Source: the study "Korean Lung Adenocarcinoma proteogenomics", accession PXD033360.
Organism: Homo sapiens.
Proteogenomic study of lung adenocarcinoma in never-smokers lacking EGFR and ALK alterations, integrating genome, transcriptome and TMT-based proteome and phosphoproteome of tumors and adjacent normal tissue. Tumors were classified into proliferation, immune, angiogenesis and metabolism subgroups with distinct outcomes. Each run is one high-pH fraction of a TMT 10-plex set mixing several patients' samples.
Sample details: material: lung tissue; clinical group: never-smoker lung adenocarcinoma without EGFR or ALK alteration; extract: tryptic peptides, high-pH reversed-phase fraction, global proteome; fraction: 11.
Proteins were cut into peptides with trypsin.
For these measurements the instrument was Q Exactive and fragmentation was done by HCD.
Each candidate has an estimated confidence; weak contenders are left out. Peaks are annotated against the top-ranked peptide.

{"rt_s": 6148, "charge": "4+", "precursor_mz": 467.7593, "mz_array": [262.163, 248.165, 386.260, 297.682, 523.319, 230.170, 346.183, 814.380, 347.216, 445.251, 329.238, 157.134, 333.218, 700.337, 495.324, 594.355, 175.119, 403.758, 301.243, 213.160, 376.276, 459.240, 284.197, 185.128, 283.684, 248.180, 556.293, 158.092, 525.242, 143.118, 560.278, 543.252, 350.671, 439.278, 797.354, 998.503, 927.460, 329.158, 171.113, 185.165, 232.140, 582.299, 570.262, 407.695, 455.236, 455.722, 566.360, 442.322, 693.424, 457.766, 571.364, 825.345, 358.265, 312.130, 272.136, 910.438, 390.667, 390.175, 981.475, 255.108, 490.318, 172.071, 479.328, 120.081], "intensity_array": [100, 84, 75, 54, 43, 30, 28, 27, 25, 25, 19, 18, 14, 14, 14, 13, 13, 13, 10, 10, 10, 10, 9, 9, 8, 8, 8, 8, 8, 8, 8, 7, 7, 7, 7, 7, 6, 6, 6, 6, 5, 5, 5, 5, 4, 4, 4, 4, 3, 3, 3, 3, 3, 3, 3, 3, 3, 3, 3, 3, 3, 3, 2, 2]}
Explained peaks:
b3²⁺: 262.163
b2: 386.260
b4²⁺: 297.682
b3: 523.319
intact tag: 230.170
y3: 346.183
y8-CH4SO: 814.380
b5²⁺: 347.216
y4: 445.251
b1: 329.238
internal LA-CO: 157.134
y7-CH4SO: 700.337
a3: 495.324
b4: 594.355
y1: 175.119
b6²⁺: 403.758
a1: 301.243
internal VL: 213.160
internal AVL: 284.197
internal LA: 185.128
y1-NH3: 158.092
internal AV-CO: 143.118
y5: 560.278
y5-NH3: 543.252
b7²⁺: 439.278
y10-CH4SO: 998.503
y9-CH4SO: 927.460
y3-NH3: 329.158
internal AV: 171.113
internal VL-CO: 185.165
y2: 232.140
a4: 566.360
b5: 693.424
a2: 358.265
internal NG: 172.071
Proposed peptide: (tmt)-VGHAVLAINGM(ox)DVNGR
Match confidence: 90%
Mods: a TMT 6/10/11-plex tag on the N-terminus and oxidation on M11 | Calculated monoisotopic mass: 1866.9937 Da | Precursor error: +7.7 ppm | Bonds covered: 12 of 15 | Species: Homo sapiens | Precursor neutral mass: 1867.008 Da